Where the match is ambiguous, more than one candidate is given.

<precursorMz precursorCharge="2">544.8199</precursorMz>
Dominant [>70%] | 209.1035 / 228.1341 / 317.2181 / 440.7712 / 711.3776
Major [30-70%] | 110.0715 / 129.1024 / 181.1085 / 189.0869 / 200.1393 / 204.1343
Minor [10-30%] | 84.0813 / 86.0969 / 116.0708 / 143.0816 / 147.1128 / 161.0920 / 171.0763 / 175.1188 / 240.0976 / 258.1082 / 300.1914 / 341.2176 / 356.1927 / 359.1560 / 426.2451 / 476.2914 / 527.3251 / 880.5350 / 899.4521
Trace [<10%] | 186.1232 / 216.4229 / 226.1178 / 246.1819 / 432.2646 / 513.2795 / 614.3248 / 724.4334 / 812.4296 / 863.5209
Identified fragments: immonium L/I = 86.0969; immonium H = 110.0715; y1 = 175.1188; a2 = 181.1085; b2 = 209.1035; y7^2+ = 440.7712; y8^2+ = 476.2914; y7 = 880.5350
First choice: HAPPLLRER (strong, 90%)
PTMs: none; Elemental formula: C48H81N17O12; Theoretical neutral mass: 1087.6251 Da; Precursor mass error: +0.2 ppm; Intensity explained: 29%; Bond coverage: 3 of 8; Protein match: Protein PRRC2A (Prrc2a, Q7TSC1); Residues: 772-780
Apparently also in the isolation window: STSTPTSPGPR, charge 2, m/z 544.27; its peaks: b2 = 189.0869; y4 = 426.2451; y5 = 513.2795; y6 = 614.3248; y7 = 711.3776; y8 = 812.4296; y9 = 899.4521

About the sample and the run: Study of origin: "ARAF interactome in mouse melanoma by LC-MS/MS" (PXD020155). Origin (species): Mus musculus. Sample details: strain: NRAS-mutated mouse melanoma cells; material: cultured melanoma cells; medium: HAM F-12 with 10% fetal bovine serum; extract: anti-ARAF immunoprecipitation, on-bead tryptic digest. The protease here was trypsin. Run on Q Exactive HF-X, fragmented with HCD.